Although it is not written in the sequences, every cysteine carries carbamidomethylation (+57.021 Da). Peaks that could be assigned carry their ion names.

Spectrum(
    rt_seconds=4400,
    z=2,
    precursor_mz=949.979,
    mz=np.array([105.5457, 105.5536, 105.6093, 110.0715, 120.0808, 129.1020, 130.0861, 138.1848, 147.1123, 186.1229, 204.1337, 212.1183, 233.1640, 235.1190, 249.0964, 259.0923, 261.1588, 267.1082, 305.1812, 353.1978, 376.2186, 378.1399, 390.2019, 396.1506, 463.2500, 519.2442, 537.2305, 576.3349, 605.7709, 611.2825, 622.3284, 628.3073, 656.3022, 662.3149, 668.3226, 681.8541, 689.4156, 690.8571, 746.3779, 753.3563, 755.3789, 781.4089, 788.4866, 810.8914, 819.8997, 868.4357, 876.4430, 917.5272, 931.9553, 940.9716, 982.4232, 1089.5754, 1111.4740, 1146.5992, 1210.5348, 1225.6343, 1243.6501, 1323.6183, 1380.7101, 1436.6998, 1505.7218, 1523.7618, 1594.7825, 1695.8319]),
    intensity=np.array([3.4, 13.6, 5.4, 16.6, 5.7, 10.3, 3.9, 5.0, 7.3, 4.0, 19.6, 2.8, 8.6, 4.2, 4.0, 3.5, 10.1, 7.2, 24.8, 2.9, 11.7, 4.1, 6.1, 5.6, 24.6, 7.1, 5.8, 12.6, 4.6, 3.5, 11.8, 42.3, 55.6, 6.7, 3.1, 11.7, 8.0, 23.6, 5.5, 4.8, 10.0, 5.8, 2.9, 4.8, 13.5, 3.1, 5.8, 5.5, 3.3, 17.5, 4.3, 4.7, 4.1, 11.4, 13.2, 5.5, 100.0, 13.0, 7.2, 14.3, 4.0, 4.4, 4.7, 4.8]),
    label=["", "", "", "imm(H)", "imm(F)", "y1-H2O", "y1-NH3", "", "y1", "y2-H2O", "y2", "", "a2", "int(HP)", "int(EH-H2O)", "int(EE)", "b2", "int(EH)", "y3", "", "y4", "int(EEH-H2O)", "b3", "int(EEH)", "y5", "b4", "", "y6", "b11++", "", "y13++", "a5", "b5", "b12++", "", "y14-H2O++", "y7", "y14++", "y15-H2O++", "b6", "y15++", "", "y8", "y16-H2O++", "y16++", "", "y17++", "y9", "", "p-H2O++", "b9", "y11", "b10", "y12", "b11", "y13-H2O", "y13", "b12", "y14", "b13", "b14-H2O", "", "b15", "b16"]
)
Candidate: FLEEHPGGDEVLLSATGK
Confidence: 0.99
Other possibilities: none
Taxon: Marchantia polymorpha

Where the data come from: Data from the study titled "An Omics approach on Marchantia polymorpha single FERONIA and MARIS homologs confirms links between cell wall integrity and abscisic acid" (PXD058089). The sample was taken from Marchantia polymorpha. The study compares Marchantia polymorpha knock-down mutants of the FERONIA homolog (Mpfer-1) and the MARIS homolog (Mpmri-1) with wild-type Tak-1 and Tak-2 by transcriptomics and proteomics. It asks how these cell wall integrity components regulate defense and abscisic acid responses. Recorded for this sample: run type: fraction series; material: thallus with rhizoids; pooled conditions: Tak-1, Tak-2, Mpfer-1, Mpmri-1; extract: strong cation exchange fractionation; fraction: SCX fraction 8. Proteins were proteolysed with trypsin. Instrument: Q Exactive Plus; fragmentation: HCD.